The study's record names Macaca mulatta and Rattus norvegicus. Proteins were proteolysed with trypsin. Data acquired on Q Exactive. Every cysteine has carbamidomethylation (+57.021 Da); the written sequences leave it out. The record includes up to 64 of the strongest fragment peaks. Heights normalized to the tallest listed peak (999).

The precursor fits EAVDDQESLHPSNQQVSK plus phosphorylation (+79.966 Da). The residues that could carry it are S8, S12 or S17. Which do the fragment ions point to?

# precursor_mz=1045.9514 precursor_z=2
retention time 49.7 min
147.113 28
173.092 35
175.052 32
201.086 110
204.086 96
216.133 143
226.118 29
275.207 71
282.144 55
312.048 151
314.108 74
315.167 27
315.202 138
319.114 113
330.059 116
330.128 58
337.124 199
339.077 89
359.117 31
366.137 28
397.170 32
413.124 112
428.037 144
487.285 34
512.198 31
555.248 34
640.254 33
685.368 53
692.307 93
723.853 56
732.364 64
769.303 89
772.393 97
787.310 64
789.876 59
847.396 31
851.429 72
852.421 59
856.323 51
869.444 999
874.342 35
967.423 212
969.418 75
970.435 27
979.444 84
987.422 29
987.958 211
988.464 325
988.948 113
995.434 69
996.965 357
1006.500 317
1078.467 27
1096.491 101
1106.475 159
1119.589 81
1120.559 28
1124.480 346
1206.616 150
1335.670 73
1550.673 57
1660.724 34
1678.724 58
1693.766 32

Take y(2) at 314.108, b(14) at 1550.673 and b(15) at 1678.724: this evidence fits S17 and not S12. Agreement with y(2) at 314.108, y(8) at 967.423 and b(10) at 1124.480 is found for S17 but not for S8. Position of the modification: S17. Written out: EAVDDQESLHPSNQQVS[+79.9663]K.

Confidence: high
Labelled peaks:
mz,ion
147.113,y(1)
173.092,a(2)
201.086,b(2)
216.133,y(2)-H3PO4
282.144,b(3)-H2O
314.108,y(2)
315.202,y(3)-H3PO4
330.128,int(VDD)
359.117,int(DDQ)
397.170,b(4)-H2O
512.198,b(5)-H2O
555.248,int(PSNQQ)
640.254,b(6)-H2O
685.368,y(6)-H3PO4
732.364,y(13)-H3PO4^2+
769.303,b(7)-H2O
772.393,y(7)-H3PO4
787.310,b(7)
789.876,y(14)-H3PO4^2+
847.396,y(15)-H3PO4^2+
856.323,b(8)-H2O
869.444,y(8)-H3PO4
874.342,b(8)
967.423,y(8)
969.418,b(9)-H2O
987.422,b(9)
996.965,parent-H3PO4^2+
1006.500,y(9)-H3PO4
1096.491,a(10)
1106.475,b(10)-H2O
1119.589,y(10)-H3PO4
1124.480,b(10)
1206.616,y(11)-H3PO4
1335.670,y(12)-H3PO4
1550.673,b(14)
1660.724,b(15)-H2O
1678.724,b(15)
1693.766,y(15)-H3PO4